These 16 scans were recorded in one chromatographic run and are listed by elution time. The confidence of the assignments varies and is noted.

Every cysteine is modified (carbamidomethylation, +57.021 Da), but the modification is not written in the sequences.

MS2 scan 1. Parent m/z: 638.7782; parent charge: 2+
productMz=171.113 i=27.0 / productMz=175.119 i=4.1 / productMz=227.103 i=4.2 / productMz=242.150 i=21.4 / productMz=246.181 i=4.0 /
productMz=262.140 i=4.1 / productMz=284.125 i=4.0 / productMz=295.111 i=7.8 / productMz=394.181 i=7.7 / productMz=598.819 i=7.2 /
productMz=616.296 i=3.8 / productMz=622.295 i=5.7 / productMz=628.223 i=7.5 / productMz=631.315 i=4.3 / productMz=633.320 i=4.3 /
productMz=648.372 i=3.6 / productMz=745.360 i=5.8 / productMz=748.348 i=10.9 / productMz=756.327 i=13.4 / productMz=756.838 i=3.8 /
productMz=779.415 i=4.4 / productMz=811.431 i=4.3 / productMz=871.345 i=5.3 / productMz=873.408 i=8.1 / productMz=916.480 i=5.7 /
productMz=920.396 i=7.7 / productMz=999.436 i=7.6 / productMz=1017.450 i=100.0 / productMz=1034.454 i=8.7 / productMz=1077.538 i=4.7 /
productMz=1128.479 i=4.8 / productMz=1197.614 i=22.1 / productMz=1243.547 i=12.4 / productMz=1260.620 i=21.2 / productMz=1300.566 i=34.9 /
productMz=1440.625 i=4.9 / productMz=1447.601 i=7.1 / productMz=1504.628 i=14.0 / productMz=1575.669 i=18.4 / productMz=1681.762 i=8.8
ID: GWCQDAQQQR (90%)
Chemical formula: C51H77N19O18S
Peaks accounted for: 873.408 is y7, 745.360 is y6, 175.119 is y1
Another precursor seems to contribute: AVAVAGM[Oxidation]GPEPGDDQDKDK [z=3] - 171.113 is b2, 242.150 is b3, 262.140 is y2, 633.320 is y5, 748.348 is y6, 920.396 is y8, 1017.450 is y9, 1243.547 is y11, 1300.566 is y12, 1447.601 is y13, 1504.628 is y14, 1575.669 is y15

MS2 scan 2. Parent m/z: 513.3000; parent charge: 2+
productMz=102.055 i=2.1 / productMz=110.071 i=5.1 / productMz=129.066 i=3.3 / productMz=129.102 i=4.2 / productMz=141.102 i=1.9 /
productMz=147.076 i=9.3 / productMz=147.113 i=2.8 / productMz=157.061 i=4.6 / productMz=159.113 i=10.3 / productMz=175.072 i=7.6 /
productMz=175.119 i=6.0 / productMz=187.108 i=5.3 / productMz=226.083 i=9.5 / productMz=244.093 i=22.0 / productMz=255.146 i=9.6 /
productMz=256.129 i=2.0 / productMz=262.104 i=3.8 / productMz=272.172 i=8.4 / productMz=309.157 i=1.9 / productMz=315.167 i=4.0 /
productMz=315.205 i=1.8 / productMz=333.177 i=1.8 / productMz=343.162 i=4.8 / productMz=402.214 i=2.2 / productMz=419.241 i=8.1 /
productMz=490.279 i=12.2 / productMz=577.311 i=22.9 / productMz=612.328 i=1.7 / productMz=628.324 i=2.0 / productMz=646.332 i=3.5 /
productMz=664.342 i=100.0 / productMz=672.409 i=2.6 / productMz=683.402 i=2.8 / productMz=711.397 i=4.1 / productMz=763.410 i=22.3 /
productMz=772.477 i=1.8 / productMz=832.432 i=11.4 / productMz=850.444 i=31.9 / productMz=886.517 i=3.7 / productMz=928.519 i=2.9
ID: RPNLMVPAK (90%)
Chemical formula: C45H80N14O11S
Peaks accounted for: 129.102 is y1-H2O, 711.397 is b6, 147.113 is y1, 683.402 is a6, 315.205 is y3, 612.328 is b5
Another precursor seems to contribute: SSSVSSAFPR [z=2] - 175.072 is b2, 175.119 is y1, 262.104 is b3, 272.172 is y2, 419.241 is y3, 490.279 is y4, 577.311 is y5, 664.342 is y6, 763.410 is y7, 850.444 is y8

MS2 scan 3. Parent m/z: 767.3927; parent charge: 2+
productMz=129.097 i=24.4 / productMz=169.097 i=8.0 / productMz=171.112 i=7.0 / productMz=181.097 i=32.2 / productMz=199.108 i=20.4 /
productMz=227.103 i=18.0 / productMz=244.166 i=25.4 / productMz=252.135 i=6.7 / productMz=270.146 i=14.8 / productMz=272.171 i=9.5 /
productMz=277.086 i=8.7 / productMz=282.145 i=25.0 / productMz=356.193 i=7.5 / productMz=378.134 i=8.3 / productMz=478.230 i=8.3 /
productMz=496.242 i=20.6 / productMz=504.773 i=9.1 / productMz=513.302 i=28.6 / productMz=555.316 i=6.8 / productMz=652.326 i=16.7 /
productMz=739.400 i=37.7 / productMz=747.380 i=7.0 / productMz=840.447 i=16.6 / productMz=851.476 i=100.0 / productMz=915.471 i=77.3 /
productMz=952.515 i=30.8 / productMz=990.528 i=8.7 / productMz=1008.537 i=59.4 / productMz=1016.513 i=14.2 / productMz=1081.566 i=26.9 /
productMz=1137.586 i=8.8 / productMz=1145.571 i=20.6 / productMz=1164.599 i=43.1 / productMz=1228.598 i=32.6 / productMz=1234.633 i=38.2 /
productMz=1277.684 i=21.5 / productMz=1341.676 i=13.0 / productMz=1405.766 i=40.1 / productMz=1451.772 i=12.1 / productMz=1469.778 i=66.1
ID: KLM[Oxidation]ETPANLM[Oxidation]TPR (90%)
Chemical formula: C64H112N18O21S2
Peaks accounted for: 851.476 is y8-CH4SO, 915.471 is y8, 1228.598 is y11-CH4SO, 952.515 is y9-CH4SO, 1081.566 is y10-CH4SO, 1145.571 is y10, 1016.513 is y9, 1341.676 is y12-CH4SO, 272.171 is y2, 356.193 is y3-NH3, 747.380 is y6, 555.316 is b5-CH4SO

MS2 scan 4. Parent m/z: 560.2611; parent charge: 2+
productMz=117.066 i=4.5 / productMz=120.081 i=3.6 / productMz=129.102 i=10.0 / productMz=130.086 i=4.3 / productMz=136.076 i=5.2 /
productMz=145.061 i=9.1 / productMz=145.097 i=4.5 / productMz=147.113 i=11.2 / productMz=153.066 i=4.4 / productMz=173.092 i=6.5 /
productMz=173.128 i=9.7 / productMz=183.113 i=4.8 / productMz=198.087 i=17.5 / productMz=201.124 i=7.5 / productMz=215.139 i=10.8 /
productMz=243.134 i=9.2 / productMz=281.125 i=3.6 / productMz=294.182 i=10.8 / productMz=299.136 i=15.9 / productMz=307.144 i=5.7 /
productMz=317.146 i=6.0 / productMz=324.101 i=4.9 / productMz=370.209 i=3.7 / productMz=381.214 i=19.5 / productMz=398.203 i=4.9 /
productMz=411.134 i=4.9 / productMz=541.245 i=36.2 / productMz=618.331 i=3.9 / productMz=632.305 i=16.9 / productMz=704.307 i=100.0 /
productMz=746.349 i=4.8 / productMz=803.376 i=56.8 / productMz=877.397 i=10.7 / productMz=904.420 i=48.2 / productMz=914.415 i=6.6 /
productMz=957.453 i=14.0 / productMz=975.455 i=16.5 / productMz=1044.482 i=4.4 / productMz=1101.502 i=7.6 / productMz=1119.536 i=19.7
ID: LEMNPEVCK (90%)
Chemical formula: C46H78N12O16S2
Peaks accounted for: 632.305 is y5, 147.113 is y1, 215.139 is a2, 877.397 is y7, 129.102 is y1-H2O, 243.134 is b2, 307.144 is y2, 746.349 is y6, 130.086 is y1-NH3

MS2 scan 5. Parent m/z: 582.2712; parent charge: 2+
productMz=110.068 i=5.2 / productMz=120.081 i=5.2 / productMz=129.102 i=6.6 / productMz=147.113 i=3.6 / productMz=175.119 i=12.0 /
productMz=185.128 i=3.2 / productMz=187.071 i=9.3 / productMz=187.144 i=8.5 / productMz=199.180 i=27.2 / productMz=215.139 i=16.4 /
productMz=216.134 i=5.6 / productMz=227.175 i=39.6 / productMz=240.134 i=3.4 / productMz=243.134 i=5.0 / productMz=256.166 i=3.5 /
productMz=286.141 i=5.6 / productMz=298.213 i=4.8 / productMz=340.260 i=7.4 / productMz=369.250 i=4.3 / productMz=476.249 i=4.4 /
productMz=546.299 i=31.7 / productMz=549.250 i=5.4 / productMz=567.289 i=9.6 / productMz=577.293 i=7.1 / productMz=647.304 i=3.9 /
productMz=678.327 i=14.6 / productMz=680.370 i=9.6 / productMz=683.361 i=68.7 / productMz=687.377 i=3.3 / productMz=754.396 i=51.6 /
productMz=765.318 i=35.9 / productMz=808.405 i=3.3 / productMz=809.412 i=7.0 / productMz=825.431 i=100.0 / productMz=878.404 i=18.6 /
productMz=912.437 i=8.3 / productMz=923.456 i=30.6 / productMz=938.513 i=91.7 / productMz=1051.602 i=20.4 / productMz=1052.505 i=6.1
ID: EGVLSEENMR (90%)
Chemical formula: C46H78N14O19S
Peaks accounted for: 765.318 is y6, 878.404 is y7, 175.119 is y1, 187.071 is b2, 286.141 is b3, 549.250 is y4
Another precursor seems to contribute: ILIAAHGNSLR [z=2] - 227.175 is b2, 340.260 is b3, 546.299 is y5, 683.361 is y6, 754.396 is y7, 825.431 is y8, 938.513 is y9, 1051.602 is y10

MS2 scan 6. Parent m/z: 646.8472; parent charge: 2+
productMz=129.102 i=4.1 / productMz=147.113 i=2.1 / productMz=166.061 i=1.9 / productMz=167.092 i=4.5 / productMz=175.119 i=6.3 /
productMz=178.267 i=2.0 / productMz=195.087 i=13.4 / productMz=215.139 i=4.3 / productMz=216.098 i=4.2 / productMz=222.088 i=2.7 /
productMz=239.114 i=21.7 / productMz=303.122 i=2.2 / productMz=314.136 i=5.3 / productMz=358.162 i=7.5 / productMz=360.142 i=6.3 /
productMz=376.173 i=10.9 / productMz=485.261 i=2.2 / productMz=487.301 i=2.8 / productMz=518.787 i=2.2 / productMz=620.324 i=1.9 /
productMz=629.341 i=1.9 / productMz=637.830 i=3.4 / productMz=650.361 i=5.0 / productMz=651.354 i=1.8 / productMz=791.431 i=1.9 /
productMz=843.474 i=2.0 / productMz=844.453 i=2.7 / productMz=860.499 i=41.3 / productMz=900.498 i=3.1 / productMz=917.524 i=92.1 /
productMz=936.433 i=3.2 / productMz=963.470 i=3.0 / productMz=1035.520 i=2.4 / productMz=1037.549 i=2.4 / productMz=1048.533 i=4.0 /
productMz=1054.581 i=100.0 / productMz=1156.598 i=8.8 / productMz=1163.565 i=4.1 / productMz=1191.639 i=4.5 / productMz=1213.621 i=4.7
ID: THHGPIYALQR (99%)
Chemical formula: C58H89N19O15
Peaks accounted for: 1054.581 is y9, 917.524 is y8, 860.499 is y7, 239.114 is b2, 195.087 is HG internal, 376.173 is b3, 358.162 is b3-H2O, 175.119 is y1, 650.361 is y5, 1191.639 is y10, 167.092 is HG-CO internal, 900.498 is y8-NH3, 487.301 is y4, 1037.549 is y9-NH3, 843.474 is y7-NH3

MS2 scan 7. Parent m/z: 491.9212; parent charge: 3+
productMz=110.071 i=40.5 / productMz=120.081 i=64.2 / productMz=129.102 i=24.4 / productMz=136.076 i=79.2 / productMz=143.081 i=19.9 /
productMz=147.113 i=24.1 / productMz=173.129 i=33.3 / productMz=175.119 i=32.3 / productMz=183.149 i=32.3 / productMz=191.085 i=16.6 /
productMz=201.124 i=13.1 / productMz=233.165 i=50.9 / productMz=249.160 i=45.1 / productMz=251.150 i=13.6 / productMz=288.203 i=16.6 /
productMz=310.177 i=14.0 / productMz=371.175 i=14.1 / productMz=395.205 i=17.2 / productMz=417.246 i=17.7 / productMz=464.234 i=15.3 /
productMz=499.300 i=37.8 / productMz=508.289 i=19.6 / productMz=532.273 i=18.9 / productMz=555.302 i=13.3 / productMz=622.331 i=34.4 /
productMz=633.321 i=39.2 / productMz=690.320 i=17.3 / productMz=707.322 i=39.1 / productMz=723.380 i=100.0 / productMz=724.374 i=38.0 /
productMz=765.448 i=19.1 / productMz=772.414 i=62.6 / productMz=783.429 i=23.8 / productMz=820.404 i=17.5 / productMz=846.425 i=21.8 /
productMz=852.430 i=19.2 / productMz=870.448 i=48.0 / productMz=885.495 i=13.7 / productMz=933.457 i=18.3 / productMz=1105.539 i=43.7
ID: HLYEFHSSLNVK (90%)
Chemical formula: C68H100N18O19
Peaks accounted for: 136.076 is Imm-Y, 120.081 is Imm-F, 110.071 is Imm-H, 129.102 is y1-H2O, 147.113 is y1, 690.320 is b5, 251.150 is b2
Another precursor seems to contribute: IFTNLYGR [z=2] - 175.119 is y1, 395.205 is y3, 508.289 is y4, 622.331 is y5, 723.380 is y6, 870.448 is y7

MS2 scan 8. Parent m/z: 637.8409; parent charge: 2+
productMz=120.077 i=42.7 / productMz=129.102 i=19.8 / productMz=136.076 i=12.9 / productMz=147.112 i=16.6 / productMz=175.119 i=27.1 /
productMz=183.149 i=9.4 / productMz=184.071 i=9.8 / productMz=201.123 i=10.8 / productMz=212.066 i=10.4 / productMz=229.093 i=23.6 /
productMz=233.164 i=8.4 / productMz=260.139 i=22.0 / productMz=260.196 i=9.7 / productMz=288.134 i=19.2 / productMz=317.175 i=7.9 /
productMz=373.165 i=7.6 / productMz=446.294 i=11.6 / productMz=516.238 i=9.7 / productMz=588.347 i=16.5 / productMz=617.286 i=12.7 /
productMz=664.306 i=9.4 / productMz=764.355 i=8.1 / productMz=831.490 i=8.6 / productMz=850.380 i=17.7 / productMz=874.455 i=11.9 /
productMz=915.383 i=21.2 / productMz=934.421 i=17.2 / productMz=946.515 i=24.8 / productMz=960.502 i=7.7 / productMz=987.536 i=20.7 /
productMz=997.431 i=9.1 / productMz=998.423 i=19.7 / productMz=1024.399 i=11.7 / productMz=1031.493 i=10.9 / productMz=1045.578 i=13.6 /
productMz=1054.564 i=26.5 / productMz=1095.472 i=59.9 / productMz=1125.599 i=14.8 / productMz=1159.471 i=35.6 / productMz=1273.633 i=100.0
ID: NNVDSNALSVLK picked at isotope +1 (90%)
Chemical formula: C53H92N16O20
Peaks accounted for: 946.515 is y9, 229.093 is b2, 129.102 is y1-H2O, 147.112 is y1, 1045.578 is y10, 446.294 is y4, 212.066 is b2-NH3, 260.196 is y2, 831.490 is y8

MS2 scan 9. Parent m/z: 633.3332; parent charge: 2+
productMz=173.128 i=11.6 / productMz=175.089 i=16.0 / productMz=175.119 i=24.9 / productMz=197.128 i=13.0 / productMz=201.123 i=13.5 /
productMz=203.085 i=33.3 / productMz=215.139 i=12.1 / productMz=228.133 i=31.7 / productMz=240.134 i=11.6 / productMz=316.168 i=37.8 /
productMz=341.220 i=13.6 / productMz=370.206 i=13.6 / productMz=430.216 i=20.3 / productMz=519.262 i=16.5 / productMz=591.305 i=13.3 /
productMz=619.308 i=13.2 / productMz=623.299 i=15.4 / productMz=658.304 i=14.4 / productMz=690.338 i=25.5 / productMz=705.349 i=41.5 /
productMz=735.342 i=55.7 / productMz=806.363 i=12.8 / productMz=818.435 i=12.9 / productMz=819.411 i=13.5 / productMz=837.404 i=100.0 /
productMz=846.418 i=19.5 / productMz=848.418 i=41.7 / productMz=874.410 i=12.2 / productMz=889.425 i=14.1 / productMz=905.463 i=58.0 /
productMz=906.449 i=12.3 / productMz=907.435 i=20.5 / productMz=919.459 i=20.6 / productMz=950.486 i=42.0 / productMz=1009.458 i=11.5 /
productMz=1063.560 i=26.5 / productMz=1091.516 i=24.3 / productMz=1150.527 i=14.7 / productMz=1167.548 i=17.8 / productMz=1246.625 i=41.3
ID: MALLFANQTEK (99%)
Chemical formula: C56H92N14O17S
Peaks accounted for: 837.404 is y7, 950.486 is y8, 316.168 is b3, 203.085 is b2, 1063.560 is y9, 690.338 is y6, 175.089 is a2, 619.308 is y5

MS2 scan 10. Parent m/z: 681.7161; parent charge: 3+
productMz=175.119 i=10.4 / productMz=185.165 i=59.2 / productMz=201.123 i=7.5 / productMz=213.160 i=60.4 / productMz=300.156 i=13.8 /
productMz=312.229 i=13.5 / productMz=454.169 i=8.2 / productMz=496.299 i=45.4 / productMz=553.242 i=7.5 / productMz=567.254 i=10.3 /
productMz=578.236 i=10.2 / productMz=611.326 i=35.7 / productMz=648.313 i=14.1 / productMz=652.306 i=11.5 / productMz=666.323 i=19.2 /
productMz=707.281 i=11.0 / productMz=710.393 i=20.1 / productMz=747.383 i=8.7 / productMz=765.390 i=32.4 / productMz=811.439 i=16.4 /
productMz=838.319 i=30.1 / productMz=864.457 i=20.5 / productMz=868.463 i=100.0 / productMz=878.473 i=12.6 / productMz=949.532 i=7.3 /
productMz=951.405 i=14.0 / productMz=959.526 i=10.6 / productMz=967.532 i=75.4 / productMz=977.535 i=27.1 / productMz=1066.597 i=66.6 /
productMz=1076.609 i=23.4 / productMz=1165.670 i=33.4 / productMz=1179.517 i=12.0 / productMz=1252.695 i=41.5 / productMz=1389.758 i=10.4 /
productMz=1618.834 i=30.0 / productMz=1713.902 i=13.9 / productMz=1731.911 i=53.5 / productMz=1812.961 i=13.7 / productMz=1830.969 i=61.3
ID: VLVLGGDHSVVVGTVDAHIR (99%)
Chemical formula: C90H151N27O27
Peaks accounted for: 868.463 is y8, 967.532 is y9, 1066.597 is y10, 1830.969 is y18, 213.160 is b2, 185.165 is a2, 1731.911 is y17, 496.299 is y4, 1252.695 is y12, 611.326 is y5, 1165.670 is y11, 1618.834 is y16, 977.535 is b10, 1076.609 is b11, 710.393 is y6, 811.439 is y7, 1713.902 is y17-H2O, 1812.961 is y18-H2O, 312.229 is b3, 878.473 is b9, 959.526 is b10-H2O, 175.119 is y1, 1389.758 is y13, 201.123 is TV internal

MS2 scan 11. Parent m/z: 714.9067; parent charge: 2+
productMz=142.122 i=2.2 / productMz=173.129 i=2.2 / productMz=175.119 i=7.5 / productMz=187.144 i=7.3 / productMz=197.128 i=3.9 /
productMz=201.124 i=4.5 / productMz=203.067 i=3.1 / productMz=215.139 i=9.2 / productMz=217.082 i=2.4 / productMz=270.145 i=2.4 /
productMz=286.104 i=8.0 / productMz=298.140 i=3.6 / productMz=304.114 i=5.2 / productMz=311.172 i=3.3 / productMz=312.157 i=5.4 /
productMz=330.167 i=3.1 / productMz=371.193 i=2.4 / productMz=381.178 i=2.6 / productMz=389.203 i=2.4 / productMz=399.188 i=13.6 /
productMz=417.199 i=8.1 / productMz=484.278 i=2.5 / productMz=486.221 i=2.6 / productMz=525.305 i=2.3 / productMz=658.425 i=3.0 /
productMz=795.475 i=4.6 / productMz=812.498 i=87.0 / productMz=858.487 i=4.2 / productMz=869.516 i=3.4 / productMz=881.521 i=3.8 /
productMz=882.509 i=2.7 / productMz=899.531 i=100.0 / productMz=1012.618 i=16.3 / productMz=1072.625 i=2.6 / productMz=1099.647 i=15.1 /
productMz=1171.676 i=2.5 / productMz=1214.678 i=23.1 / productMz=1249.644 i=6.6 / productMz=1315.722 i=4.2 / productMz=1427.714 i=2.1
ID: LTDSISPGGVTLLR (99%)
Chemical formula: C62H109N17O21
Peaks accounted for: 899.531 is y9, 812.498 is y8, 1214.678 is y12, 1012.618 is y10, 1099.647 is y11, 399.188 is b4-H2O, 215.139 is b2, 417.199 is b4, 286.104 is TDS-H2O internal, 175.119 is y1, 187.144 is a2, 312.157 is b3-H2O, 304.114 is TDS internal, 795.475 is y8-NH3, 201.124 is SI internal, 1315.722 is y13, 197.128 is b2-H2O, 881.521 is y9-H2O, 311.172 is PGGV internal, 203.067 is DS internal, 330.167 is b3, 658.425 is y6, 882.509 is y9-NH3, 389.203 is a4, 217.082 is TD internal, 525.305 is PGGVTL internal, 173.129 is SI-CO internal

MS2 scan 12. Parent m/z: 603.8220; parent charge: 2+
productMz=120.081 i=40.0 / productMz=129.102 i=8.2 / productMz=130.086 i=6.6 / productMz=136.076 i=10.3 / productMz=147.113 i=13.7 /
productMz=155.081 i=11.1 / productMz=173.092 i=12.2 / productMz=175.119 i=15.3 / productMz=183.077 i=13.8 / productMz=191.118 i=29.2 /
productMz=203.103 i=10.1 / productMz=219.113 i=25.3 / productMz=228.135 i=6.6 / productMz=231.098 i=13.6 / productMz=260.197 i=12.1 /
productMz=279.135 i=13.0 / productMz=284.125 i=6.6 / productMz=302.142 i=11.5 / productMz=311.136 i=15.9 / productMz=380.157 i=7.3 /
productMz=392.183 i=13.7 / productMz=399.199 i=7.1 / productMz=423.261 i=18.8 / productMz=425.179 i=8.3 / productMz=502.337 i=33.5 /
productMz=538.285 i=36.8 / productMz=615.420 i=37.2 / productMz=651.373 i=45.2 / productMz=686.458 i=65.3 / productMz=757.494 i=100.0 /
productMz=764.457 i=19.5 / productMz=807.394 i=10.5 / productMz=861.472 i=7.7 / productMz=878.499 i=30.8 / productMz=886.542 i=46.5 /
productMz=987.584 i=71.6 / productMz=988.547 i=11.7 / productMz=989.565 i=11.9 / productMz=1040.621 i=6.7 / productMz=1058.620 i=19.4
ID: EAQNIIDYLK (99%)
Chemical formula: C54H87N13O18
Peaks accounted for: 651.373 is y5, 538.285 is y4, 878.499 is y7, 764.457 is y6, 423.261 is y3, 311.136 is b3-H2O, 183.077 is b2-H2O, 147.113 is y1, 392.183 is IDY internal, 173.092 is a2, 260.197 is y2, 988.547 is y8-H2O, 136.076 is Imm-Y, 425.179 is b4-H2O, 129.102 is y1-H2O, 861.472 is y7-NH3, 130.086 is y1-NH3
Another precursor seems to contribute: FATEAAITILR [z=2] - 175.119 is y1, 219.113 is b2, 502.337 is y4, 615.420 is y5, 686.458 is y6, 757.494 is y7, 886.542 is y8, 987.584 is y9, 1058.620 is y10

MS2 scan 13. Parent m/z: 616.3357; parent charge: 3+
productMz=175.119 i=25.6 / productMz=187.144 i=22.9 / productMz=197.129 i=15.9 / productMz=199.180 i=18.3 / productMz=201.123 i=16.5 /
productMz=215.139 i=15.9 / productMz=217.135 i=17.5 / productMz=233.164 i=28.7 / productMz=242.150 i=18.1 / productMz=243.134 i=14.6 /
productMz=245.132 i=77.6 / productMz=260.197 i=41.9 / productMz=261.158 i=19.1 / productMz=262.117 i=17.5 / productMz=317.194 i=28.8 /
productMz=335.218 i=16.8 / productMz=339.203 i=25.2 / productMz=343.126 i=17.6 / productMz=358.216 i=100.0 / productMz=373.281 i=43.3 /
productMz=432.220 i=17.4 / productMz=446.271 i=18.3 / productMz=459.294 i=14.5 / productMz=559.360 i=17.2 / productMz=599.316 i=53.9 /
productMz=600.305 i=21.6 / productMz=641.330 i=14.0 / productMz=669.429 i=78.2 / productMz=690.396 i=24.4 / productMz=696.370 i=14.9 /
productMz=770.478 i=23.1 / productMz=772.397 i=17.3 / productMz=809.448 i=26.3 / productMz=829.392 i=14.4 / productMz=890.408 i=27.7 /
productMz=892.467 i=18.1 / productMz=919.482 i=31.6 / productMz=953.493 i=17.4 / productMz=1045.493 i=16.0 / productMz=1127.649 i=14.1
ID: SGDTVFLSGAAATPIQLAK (60%)
Peaks accounted for: 669.429 is y6, 770.478 is y7, 343.126 is b4-H2O, 335.218 is y6(2+), 201.123 is y2-NH3, 459.294 is y4, 1127.649 is y12

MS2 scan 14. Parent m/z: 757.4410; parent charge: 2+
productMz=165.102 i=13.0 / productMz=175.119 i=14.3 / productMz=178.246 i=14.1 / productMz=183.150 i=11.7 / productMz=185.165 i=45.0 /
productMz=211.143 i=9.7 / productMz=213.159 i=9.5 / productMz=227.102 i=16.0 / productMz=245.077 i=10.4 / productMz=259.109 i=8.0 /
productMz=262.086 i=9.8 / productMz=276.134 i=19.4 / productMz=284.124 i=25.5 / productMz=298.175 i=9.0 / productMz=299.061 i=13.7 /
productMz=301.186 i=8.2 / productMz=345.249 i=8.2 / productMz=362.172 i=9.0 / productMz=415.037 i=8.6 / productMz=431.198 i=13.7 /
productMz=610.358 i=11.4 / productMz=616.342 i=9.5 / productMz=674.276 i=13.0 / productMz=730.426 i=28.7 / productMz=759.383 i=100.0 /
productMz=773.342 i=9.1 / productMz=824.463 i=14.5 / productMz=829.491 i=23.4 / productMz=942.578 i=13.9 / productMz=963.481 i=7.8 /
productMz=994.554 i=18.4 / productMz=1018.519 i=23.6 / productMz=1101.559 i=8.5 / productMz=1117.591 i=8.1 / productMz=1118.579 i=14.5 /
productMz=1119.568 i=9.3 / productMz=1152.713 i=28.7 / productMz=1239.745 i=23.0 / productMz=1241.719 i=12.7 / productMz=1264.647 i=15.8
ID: FQSPLLVLNQNLK (60%)
Peaks accounted for: 276.134 is b2, 994.554 is b9-H2O, 616.342 is y5, 259.109 is b2-NH3

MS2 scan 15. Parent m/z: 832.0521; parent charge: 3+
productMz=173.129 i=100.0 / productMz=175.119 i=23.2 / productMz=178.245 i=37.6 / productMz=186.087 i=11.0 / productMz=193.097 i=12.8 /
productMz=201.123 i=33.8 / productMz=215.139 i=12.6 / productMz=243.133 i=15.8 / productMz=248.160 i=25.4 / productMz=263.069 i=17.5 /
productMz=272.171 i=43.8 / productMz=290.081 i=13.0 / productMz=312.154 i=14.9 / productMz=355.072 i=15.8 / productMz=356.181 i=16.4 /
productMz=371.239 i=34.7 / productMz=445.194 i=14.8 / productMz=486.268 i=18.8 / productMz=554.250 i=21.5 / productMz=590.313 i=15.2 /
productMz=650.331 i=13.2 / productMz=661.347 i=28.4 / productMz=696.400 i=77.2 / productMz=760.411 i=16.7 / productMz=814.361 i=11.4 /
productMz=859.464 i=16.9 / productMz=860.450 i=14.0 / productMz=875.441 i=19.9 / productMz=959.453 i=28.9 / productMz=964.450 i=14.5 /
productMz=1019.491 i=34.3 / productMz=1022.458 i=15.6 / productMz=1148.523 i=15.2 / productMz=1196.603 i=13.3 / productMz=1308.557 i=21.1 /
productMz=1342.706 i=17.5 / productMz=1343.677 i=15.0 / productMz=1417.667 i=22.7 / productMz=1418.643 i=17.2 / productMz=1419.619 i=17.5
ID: SIEDIKYDFM[Oxidation]DVM[Oxidation]DVANLDTK (90%)
Chemical formula: C107H168N24O40S2
Peaks accounted for: 173.129 is a2, 201.123 is b2, 661.347 is y6, 248.160 is y2, 875.441 is y8, 760.411 is y7, 590.313 is y5, 312.154 is b3-H2O, 445.194 is b4, 964.450 is b8, 814.361 is y14-H2O(2+)

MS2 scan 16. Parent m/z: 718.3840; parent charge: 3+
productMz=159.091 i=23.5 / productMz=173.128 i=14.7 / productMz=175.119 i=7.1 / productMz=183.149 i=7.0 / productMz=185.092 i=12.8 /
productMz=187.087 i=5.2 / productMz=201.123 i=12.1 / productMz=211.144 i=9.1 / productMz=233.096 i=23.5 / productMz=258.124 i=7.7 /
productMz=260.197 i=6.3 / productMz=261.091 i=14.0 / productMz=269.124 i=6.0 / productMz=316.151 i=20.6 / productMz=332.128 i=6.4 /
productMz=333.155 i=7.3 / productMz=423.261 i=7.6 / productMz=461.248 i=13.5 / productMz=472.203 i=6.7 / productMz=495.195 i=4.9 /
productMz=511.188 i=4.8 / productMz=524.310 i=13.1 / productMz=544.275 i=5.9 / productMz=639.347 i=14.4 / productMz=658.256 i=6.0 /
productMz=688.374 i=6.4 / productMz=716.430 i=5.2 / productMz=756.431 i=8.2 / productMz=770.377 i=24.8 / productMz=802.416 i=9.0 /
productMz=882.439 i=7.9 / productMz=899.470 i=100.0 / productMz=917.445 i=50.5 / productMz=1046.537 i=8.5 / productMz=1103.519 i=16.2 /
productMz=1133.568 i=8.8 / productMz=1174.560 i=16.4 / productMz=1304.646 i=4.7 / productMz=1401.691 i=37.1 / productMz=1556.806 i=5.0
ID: SIDLPLLPGNSFPNNIGQTR (99%)
Chemical formula: C95H153N27O30
Peaks accounted for: 899.470 is y8, 1401.691 is y13, 316.151 is b3, 173.128 is a2, 461.248 is y4, 201.123 is b2, 211.144 is LP internal, 802.416 is y7, 1133.568 is y10, 1046.537 is y9, 882.439 is y8-NH3, 175.119 is y1, 183.149 is LP-CO internal, 688.374 is y6, 269.124 is PGN internal, 1304.646 is y12
Another precursor seems to contribute: EMAWFMDTYIK [z=2] - 260.197 is y2, 261.091 is b2, 332.128 is b3, 423.261 is y3, 524.310 is y4, 770.377 is y6, 917.445 is y7, 1103.519 is y8, 1174.560 is y9

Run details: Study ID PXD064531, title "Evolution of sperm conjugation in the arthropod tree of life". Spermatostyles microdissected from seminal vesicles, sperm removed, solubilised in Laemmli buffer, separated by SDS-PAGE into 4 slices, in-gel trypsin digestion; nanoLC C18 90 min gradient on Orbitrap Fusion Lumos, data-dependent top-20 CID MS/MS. Sample details: organism: Cuerna striata; material: spermatostyles (pooled from several males); extract: SDS-PAGE gel slice, in-gel tryptic digest; fraction: gel slice 2. The digestion used trypsin. The data come from Orbitrap Fusion Lumos.